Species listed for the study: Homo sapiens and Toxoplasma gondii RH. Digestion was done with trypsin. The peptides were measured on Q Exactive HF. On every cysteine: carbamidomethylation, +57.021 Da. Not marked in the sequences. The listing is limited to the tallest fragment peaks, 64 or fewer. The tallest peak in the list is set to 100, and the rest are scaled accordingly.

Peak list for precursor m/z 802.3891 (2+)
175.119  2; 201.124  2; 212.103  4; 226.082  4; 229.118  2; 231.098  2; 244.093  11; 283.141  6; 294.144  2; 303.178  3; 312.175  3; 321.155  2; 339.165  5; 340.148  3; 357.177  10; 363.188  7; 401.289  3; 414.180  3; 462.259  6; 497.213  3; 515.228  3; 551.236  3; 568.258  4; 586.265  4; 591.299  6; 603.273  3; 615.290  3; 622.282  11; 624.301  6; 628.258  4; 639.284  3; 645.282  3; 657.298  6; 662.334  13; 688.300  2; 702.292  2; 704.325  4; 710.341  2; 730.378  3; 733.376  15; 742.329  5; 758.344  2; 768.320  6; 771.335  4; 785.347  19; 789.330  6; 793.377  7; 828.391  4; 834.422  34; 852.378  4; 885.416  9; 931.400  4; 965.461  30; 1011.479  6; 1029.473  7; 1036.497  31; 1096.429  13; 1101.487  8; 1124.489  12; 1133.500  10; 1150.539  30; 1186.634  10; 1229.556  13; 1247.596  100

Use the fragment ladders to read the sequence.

The precursor at m/z 802.3891 with charge 2+ has a neutral mass of 1602.764 Da.

From the C-terminus, the y series, with water plus one proton (19.018) as its origin:
y ion 363.188: +344.170 = an unresolved gap
y ion 462.259: +99.071 = V
y ion 591.299: +129.040 = E
y ion 662.334: +71.035 = A
y ion 733.376: +71.042 = A
y ion 834.422: +101.046 = T
y ion 965.461: +131.039 = M
y ion 1036.497: +71.036 = A
y ion 1150.539: +114.042 = N
y ion 1247.596: +97.057 = P
Interval from the last y ion to the full peptide (MH+): 356.17 = an unresolved gap

b series from the N-terminal end, starting value H+ (1.007):
b2 244.093: +243.086 = possibly D + Q, or E + N, or G + W
b3 357.177: +113.084 = L/I

Combined: <gap 243.086>LPNAMTAAEV<gap 344.170>. These steps give only the mass of each gap. Each L may be isoleucine.

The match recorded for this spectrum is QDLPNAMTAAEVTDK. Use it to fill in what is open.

- QD: calculated 243.086, observed 243.086
- TDK: calculated 344.170, observed 344.170
Total: 1602.756 Da calculated, 1602.764 Da from the precursor.

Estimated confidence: 99%
Peak labels:
y3: 363.188
y4: 462.259
y5: 591.299
y6: 662.334
y7: 733.376
y8: 834.422
y9: 965.461
y10: 1036.497
y11: 1150.539
y12: 1247.596
y12^2: 624.301
b2: 244.093
b3: 357.177
y12-18^2: 615.290
b2-18: 226.082
b3-18: 339.165
b3-17: 340.148
b6-17: 622.282
p-18^2: 793.377
internal VT: 201.124
internal PN: 212.103
internal DL: 229.118
internal PNA: 283.141
internal PNAM: 414.180
internal PNAMT: 515.228
internal PNAMTA: 586.265